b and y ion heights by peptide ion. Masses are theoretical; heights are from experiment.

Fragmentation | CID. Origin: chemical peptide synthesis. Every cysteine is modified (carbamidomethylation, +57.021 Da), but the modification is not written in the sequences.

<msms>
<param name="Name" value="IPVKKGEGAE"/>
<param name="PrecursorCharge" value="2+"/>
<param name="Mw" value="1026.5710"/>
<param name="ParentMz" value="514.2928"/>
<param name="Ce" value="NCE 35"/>
<Mz>211.144 310.213 409.224 438.307 440.766 457.751 590.278 718.373 752.466 817.441 914.494</Mz>
<relInt>4 1 5 1 5 100 4 8 1 11 6</relInt>
<annotation>"b2" "b3" "y8++" "b4" "b9++" "y9++" "y6" "y7" "b7" "y8" "y9"</annotation>
</msms>

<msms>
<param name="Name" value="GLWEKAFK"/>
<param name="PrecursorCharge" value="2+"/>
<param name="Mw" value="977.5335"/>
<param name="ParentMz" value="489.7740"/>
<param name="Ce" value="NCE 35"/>
<Mz>147.113 171.113 247.160 294.181 343.187 357.192 365.218 404.721 416.721 461.263 493.313 614.330 622.356 685.367 808.435 832.435</Mz>
<relInt>4 5 1 9 1 6 12 100 2 15 1 2 27 9 43 16</relInt>
<annotation>"y1" "b2" "y4++" "y2" "b6++" "b3" "y3" "y6++" "b7++" "y7++" "y4" "b5" "y5" "b6" "y6" "b7"</annotation>
</msms>

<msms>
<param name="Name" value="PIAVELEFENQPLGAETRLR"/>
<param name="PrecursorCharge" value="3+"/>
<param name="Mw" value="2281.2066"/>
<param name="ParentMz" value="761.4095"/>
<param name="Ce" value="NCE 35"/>
<Mz>282.181 381.250 506.799 510.292 570.828 623.376 627.849 674.394 692.371 745.432 752.419 830.426 886.968 899.487 915.537 951.489 1001.024 1012.590 1028.530 1036.542 1093.084</Mz>
<relInt>5 3 3 4 1 4 5 1 5 2 12 19 24 2 1 40 28 2 4 100 9</relInt>
<annotation>"b3" "b4" "y9++" "b5" "y10++" "b6" "y11++" "y5" "y12++" "y6" "b7" "y14++" "y15++" "b8" "y8" "y16++" "y17++" "y9" "b9" "y18++" "y19++"</annotation>
</msms>

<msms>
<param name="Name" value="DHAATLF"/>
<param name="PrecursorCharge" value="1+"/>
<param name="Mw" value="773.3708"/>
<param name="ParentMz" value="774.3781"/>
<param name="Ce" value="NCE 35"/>
<Mz>253.093 324.130 395.167 451.255 496.215 522.292 609.299 659.351</Mz>
<relInt>9 16 19 1 29 4 100 5</relInt>
<annotation>"b2" "b3" "b4" "y4" "b5" "y5" "b6" "y6"</annotation>
</msms>

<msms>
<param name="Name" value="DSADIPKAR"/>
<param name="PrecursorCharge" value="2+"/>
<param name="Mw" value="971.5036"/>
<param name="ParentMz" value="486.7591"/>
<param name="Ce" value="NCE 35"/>
<Mz>175.119 203.066 236.156 246.156 274.103 292.698 350.211 374.251 385.730 389.130 429.246 471.304 502.214 584.388 599.267 699.415 770.452 798.399</Mz>
<relInt>8 7 2 2 6 6 6 8 28 37 40 100 7 26 6 19 6 5</relInt>
<annotation>"y1" "b2" "y4++" "y2" "b3" "y5++" "y6++" "y3" "y7++" "b4" "y8++" "y4" "b5" "y5" "b6" "y6" "y7" "b8"</annotation>
</msms>

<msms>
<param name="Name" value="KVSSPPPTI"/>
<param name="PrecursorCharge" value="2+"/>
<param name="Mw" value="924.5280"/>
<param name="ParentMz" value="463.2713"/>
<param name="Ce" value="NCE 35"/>
<Mz>132.102 228.171 233.150 298.674 315.203 330.202 347.200 397.724 402.235 427.255 499.287 524.308 596.340 611.340 693.393 698.372 794.441 797.440</Mz>
<relInt>2 4 2 9 18 17 14 45 85 22 15 100 19 20 3 5 62 29</relInt>
<annotation>"y1" "b2" "y2" "b6++" "b3" "y3" "b7++" "b8++" "b4" "y4" "b5" "y5" "b6" "y6" "b7" "y7" "b8" "y8"</annotation>
</msms>

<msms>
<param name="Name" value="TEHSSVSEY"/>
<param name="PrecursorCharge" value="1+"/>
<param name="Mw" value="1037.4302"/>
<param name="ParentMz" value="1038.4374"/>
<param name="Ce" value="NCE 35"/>
<Mz>368.156 398.156 455.188 542.221 641.289 671.288 728.321 808.347 857.364</Mz>
<relInt>11 2 22 15 85 3 30 87 100</relInt>
<annotation>"b3" "y3" "b4" "b5" "b6" "y6" "b7" "y7" "b8"</annotation>
</msms>

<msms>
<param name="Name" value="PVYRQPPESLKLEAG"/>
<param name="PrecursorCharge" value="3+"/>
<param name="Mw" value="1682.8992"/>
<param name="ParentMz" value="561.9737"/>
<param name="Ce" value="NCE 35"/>
<Mz>197.128 322.679 371.206 419.732 472.258 484.253 516.293 517.298 520.785 527.769 584.311 584.814 630.382 644.352 648.359 662.865 704.901 717.414 741.404 744.396 769.422 793.930 804.941 846.457 943.509 967.500 1040.562</Mz>
<relInt>4 7 9 4 2 14 5 8 20 5 3 4 5 17 5 7 7 9 3 100 18 20 4 3 6 1 2</relInt>
<annotation>"b2" "b5++" "b6++" "b7++" "y9++" "b8++" "b4" "y5" "y10++" "b9++" "b10++" "y11++" "y6" "b5" "b11++" "y12++" "b12++" "y7" "b6" "y13++" "b13++" "y14++" "b14++" "y8" "y9" "b8" "y10"</annotation>
</msms>